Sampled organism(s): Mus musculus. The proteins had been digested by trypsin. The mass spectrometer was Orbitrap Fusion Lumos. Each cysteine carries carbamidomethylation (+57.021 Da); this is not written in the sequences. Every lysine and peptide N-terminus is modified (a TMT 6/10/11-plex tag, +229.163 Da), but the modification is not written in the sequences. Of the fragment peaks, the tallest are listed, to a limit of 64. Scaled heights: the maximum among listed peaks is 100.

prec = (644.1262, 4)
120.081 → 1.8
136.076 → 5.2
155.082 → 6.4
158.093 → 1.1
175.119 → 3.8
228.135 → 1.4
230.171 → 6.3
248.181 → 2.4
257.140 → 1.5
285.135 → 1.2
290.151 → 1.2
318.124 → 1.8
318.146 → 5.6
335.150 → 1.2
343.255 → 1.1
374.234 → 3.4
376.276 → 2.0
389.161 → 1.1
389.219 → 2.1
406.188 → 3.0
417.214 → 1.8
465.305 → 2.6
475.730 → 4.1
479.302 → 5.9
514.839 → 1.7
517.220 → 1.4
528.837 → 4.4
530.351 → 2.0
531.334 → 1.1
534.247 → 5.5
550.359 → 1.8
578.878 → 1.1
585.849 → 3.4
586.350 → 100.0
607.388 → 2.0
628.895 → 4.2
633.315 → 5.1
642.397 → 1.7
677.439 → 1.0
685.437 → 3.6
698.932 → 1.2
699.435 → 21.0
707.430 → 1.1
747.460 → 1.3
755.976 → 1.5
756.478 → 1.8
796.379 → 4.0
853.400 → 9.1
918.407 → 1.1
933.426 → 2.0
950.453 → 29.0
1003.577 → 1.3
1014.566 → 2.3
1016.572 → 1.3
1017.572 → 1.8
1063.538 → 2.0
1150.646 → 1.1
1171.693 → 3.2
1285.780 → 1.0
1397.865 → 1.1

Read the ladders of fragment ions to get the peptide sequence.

The uncharged mass of the precursor at m/z 644.1262 (4+) is 2572.476 Da.

For the y series, read from the C-terminus and start from water plus a proton (19.018):
y1 175.119: +156.101 = R
y2 335.150: +160.031 = C(+57.02)
y3 406.188: +71.038 = A
y4 534.247: +128.059 = Q
y5 633.315: +99.068 = V
y6 796.379: +163.064 = Y
y7 853.400: +57.021 = G
y8 950.453: +97.053 = P
y9 1063.538: +113.085 = L/I
From the final y ion to the full peptide (MH+): 1509.94 = a stretch of undetermined residues

The b series is read from the N-terminus and starts from a proton (1.007):
b2 747.460: +746.453 = possibly C(+57.02) + K(+229.16), after taking off the terminal +229.16
b 1171.693: +424.233 = a stretch of undetermined residues
b 1397.865: +226.172 = possibly L/I + L/I

Given the precursor mass, the b ion at 1397.865 and the y ion at 1063.538 break bonds that are 113.09 apart: L/I

These singly charged ions give only part of the sequence: [746.453][424.233][226.172]LLPGYVQACR. L is written for L/I.

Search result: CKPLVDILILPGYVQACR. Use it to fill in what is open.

- (tmt)-C(cam)K(tmt): calculated 746.451, observed 746.453
- PLVD: calculated 424.232, observed 424.233
- IL: calculated 226.168, observed 226.172
Peptide mass: 2572.464 Da (calculated).

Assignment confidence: 99%
Ions assigned: Imm-Y at 136.08; internal PG at 155.08; y1-NH3 at 158.09; y1 at 175.12; internal VQ at 228.14; cleaved tag at 230.17; y2-NH3 at 318.12; internal PGY at 318.15; y2 at 335.15; b2^2+ at 374.23; y3-NH3 at 389.16; y3 at 406.19; internal PGYV at 417.21; y8^2+ at 475.73; b4^2+ at 479.30; y4-NH3 at 517.22; b5^2+ at 528.84; y4 at 534.25; b6^2+ at 586.35; y5 at 633.32; b8^2+ at 699.44; b2 at 747.46; b9^2+ at 755.98; b9^2+ isotope at 756.48; y6 at 796.38; y7 at 853.40; y8-NH3 at 933.43; y8 at 950.45; y9 at 1063.54; b6 at 1171.69; b8 at 1397.87